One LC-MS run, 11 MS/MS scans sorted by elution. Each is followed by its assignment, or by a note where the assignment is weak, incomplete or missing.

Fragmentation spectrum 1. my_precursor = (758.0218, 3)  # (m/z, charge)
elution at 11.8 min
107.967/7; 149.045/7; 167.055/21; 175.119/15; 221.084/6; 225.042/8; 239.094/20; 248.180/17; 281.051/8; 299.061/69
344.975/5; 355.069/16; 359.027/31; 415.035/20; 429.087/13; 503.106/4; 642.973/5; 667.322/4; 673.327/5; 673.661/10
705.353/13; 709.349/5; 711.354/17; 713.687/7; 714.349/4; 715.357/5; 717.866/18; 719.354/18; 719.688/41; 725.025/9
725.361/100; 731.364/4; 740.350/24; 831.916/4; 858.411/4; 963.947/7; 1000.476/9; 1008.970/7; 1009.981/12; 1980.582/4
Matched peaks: none
Interpretation: not identified

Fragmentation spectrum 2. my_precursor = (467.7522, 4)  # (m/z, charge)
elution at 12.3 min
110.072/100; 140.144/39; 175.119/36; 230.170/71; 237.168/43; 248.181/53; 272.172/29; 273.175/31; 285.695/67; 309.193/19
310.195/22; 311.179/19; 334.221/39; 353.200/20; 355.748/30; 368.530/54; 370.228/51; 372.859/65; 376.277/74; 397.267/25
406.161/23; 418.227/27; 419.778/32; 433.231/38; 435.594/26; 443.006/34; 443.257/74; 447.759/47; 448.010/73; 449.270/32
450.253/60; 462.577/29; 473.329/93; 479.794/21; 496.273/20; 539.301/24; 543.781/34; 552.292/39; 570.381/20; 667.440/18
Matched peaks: none
Interpretation: no confident match

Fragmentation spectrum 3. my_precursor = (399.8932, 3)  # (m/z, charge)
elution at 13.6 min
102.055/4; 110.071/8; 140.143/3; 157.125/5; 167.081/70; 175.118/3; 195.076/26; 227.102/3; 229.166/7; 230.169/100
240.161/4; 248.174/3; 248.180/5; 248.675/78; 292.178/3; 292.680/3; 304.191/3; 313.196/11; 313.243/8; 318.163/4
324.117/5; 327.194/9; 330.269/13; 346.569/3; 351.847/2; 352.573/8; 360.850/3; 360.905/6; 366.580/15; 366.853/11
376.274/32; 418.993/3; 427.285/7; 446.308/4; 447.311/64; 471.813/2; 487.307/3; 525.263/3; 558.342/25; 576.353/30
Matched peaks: none
Interpretation: no confident match

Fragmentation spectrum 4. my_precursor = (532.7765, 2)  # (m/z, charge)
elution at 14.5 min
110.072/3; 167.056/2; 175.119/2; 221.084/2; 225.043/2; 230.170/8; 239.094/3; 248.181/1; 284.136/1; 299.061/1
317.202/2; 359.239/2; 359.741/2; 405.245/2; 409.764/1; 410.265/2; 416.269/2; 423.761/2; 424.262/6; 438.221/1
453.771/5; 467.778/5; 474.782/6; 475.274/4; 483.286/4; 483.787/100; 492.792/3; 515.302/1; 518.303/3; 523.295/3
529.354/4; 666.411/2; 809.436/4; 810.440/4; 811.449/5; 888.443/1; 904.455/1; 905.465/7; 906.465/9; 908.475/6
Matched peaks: 175.119 is y1 | 317.202 is b1 | 416.269 is b2 | 529.354 is b3 | 666.411 is b4 | 438.221 is y4-H3PO4 | 483.787 is precursor-H3PO4++ | 110.072 is immonium H | 230.170 is whole tag
Interpretation: (tmt)-SVLHGS(ph)R
Confidence: tentative
Not ruled out: none

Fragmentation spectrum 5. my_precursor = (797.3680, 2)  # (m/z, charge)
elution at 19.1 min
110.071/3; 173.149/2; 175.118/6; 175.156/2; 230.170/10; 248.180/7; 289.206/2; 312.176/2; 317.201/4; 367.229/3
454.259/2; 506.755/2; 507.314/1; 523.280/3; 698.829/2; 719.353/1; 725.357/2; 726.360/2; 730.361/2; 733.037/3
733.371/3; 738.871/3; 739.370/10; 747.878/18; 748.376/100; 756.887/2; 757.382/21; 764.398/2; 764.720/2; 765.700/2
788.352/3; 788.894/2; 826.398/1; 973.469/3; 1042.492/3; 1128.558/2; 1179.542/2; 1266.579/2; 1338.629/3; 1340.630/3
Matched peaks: 175.118 is y1 | 725.357 is y6 | 826.398 is y7 | 973.469 is y8 | 317.201 is b1 | 454.259 is b2 | 1042.492 is y9-H3PO4 | 1179.542 is y10-H3PO4 | 523.280 is b3-H3PO4 | 289.206 is a1 | 748.376 is precursor-H3PO4++ | 788.352 is precursor-H2O++ | 110.071 is immonium H | 230.170 is whole tag
Interpretation: (tmt)-SHS(ph)FTSATYQR
Confidence: fair
Not ruled out: none

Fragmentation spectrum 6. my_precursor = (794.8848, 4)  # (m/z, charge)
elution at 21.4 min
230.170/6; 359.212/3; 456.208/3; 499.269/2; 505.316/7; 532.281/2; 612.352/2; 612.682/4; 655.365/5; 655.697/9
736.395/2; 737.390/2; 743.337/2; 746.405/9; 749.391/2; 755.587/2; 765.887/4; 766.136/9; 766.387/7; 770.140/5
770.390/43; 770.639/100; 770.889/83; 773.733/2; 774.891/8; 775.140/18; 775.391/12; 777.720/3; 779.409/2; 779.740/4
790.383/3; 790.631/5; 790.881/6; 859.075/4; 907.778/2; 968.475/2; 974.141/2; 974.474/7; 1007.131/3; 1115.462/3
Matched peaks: 505.316 is y2 | 612.352 is y10+++ | 655.365 is y11+++ | 736.395 is y13+++ | 779.409 is y14+++ | 359.212 is b1 | 499.269 is b3-H3PO4 | 743.337 is b5-H3PO4 | 1115.462 is b8-H3PO4 | 770.390 is precursor-H3PO4++++ | 790.383 is precursor-H2O++++ | 790.631 is precursor-NH3++++ | 230.170 is whole tag | 612.682 is y10+++ isotope | 655.697 is y11+++ isotope | 770.639 is precursor-H3PO4++++ isotope | 770.889 is precursor-H3PO4++++ 2nd isotope | 779.740 is y14+++ isotope | 790.881 is precursor-NH3++++ isotope
Interpretation: (tmt)-EAS(ph)EDEQDEGAEK(tmt)K(tmt)DENEK(tmt)
Confidence: fair
Not ruled out: none

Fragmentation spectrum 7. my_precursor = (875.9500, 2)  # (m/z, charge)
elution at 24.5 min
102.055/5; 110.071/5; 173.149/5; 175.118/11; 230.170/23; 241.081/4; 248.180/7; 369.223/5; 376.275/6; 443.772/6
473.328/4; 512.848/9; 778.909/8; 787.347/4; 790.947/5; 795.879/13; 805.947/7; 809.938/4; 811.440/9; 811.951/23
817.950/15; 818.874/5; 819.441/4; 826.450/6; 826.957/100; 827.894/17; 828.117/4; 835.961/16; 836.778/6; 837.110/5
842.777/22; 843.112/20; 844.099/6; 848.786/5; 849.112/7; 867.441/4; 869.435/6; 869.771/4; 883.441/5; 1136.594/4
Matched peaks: none
Interpretation: unassigned

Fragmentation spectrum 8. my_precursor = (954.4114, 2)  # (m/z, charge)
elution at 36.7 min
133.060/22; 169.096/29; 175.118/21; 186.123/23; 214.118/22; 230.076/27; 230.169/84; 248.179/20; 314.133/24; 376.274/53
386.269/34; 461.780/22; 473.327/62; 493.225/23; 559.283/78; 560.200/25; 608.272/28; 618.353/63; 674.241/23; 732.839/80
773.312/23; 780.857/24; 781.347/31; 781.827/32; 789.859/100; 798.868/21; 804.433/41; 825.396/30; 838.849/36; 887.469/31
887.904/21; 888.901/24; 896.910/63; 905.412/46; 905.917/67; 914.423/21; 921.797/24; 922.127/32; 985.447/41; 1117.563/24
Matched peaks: none
Interpretation: unknown

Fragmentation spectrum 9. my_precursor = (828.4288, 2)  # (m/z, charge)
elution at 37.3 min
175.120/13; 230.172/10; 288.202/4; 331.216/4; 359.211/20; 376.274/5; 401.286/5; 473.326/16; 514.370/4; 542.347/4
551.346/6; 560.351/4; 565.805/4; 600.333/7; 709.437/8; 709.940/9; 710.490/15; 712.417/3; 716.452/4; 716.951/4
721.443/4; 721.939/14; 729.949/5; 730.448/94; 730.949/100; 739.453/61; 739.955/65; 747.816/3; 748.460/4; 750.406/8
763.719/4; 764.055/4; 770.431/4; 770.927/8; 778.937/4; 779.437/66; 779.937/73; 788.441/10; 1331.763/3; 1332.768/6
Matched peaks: 175.120 is y1 | 288.202 is y2 | 401.286 is y3 | 514.370 is y4 | 710.490 is y6 | 359.211 is b1 | 600.333 is y10-H3PO4++ | 331.216 is a1 | 779.437 is precursor-H3PO4++ | 230.172 is whole tag | 779.937 is precursor-H3PO4++ isotope
Interpretation: (tmt)-EPS(ph)RS(ph)PVLILR
Confidence: good
Not ruled out: none
PTMs: a TMT 6/10/11-plex tag on the N-terminus, phosphorylation on S3 and phosphorylation on S5
Calculated mass: 1654.8412 Da
Mass error: +1.1 ppm

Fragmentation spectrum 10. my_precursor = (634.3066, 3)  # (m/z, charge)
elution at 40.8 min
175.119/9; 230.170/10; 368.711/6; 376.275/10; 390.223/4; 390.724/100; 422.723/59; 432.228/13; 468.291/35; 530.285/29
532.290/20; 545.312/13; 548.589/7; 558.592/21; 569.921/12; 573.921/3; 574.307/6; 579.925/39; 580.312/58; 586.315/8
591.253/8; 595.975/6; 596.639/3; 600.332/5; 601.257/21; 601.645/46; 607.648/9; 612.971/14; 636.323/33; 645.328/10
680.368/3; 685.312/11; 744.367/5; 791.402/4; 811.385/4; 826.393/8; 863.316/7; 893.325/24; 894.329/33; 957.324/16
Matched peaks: none
Interpretation: unidentified

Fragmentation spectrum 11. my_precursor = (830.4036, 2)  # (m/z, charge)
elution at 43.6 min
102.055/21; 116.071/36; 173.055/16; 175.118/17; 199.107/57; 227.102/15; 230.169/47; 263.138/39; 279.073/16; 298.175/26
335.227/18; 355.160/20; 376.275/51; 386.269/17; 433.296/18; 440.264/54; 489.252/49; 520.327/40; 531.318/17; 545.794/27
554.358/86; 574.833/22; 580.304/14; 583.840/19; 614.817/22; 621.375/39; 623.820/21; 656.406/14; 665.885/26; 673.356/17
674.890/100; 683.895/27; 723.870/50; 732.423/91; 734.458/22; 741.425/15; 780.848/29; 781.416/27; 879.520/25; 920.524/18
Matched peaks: 116.071 is y1 | 386.269 is b1 | 489.252 is b6++ | 545.794 is b7++ | 199.107 is y2-H3PO4 | 279.073 is y2-H2O | 298.175 is y3-H3PO4 | 554.358 is b3-H3PO4 | 879.520 is b6-H3PO4 | 440.264 is b6-H3PO4++ | 580.304 is b8-H2O++ | 583.840 is b9-H3PO4++ | 623.820 is b9-H2O++ | 673.356 is b10-H2O++ | 723.870 is b11-H3PO4++ | 781.416 is precursor-H3PO4++ | 230.169 is whole tag
Interpretation: (tmt)-RVS(ph)PLDLSSVT(ph)P
Confidence: fair
Not ruled out: (tmt)-RVS(ph)PLDLS(ph)SVTP - speculative
The doubt is over which residue is modified.

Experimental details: Organism: Danio rerio. Experimental condition: material: liver; extract: IMAC phosphopeptide enrichment; tmt mix: wild type and elovl6 knockout livers. Digestion of the proteins employed trypsin. Measured on Q Exactive Plus (HCD).